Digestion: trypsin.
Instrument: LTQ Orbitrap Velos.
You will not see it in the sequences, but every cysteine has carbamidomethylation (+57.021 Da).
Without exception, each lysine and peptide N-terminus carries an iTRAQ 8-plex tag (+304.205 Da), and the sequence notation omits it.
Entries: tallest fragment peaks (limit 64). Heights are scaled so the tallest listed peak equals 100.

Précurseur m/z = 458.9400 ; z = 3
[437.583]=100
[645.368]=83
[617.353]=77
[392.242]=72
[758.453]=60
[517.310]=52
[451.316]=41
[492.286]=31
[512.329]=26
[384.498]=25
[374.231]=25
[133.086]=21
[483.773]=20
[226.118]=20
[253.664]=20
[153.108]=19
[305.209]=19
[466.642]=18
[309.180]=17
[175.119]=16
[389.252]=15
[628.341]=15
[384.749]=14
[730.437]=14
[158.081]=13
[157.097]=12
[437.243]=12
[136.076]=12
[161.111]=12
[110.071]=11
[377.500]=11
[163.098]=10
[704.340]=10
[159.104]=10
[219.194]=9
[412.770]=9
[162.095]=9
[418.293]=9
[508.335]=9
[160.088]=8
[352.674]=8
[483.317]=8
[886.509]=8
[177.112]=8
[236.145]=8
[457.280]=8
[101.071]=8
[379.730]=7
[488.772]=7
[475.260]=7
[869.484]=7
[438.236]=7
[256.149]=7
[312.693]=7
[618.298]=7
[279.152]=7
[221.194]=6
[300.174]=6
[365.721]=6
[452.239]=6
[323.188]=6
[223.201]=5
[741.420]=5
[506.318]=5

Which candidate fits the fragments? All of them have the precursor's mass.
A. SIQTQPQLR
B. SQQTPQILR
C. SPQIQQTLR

The answer is C, SPQIQQTLR. Count the b and y ions that match: 3 for A, 3 for B and 12 for C.

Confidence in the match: very high
Fragment matches:
| m/z | ion |
|---|---|
| 101.071 | immonium Q |
| 175.119 | y1 |
| 226.118 | internal PQ |
| 323.188 | y5^2 |
| 379.730 | y6^2 |
| 389.252 | y3 |
| 392.242 | b1 |
| 483.773 | y8-NH3^2 |
| 492.286 | y8^2 |
| 517.310 | y4 |
| 617.353 | b3 |
| 628.341 | y5-NH3 |
| 645.368 | y5 |
| 730.437 | b4 |
| 741.420 | y6-NH3 |
| 758.453 | y6 |
| 869.484 | y7-NH3 |
| 886.509 | y7 |